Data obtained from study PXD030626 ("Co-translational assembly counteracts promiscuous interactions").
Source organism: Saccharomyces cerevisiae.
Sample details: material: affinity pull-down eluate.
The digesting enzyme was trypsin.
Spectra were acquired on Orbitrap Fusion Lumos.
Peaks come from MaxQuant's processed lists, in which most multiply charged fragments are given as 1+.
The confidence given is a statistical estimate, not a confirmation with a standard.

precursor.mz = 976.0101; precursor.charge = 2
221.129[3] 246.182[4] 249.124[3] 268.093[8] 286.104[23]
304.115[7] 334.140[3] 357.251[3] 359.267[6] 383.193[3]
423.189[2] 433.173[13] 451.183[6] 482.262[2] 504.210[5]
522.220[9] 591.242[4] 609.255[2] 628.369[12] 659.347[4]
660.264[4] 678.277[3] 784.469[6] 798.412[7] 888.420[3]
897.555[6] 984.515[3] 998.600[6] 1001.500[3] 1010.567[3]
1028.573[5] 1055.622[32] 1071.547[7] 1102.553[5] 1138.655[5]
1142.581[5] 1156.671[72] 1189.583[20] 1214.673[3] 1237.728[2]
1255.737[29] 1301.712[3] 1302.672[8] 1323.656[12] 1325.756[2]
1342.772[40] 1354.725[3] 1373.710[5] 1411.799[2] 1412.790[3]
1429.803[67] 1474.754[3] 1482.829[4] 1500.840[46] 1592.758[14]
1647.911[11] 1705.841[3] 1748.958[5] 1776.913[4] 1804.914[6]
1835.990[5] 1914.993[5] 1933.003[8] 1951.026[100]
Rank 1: DSTFASSVTGTLRPGDLVK
Probability correct: 0.99
Mods: none; Theoretical neutral mass: 1950.0058 Da; Precursor mass error: -0.1 ppm; Bonds covered: 16 of 18; From protein: Probable metalloprotease ARX1 (ARX1, Q03862); Location: 122-140; Organism: Saccharomyces cerevisiae; Measured neutral mass: 1950.006 Da; Order not shown by the fragments: P14-D16
Matched peaks: prec (1951.026), y11 (1156.671), y14 (1429.803), y15 (1500.840), y13 (1342.772), y10 (1055.622), y12 (1255.737), b3-H2O (286.104), b16 (1592.758), b4-H2O (433.173), b13 (1323.656), y6 (628.369), y16 (1647.911), b5 (522.220), b3 (304.115), b18 (1804.914), y3 (359.267), b4 (451.183), y8 (897.555), y9 (998.600), y7 (784.469), y11-H2O (1138.655), b5-H2O (504.210), y17 (1748.958), y18 (1835.990), y15-H2O (1482.829), a18 (1776.913), y2 (246.182), b6-H2O (591.242), int(TF) (249.124), y14-H2O iso1 (1412.790), b17 (1705.841), b7-H2O (678.277), int(TF-CO) (221.129), int(PGDL) (383.193), a4 (423.189), y14-H2O (1411.799), int(PGDLV) (482.262), y13-NH3 (1325.756), y12-H2O (1237.728), b6 (609.255)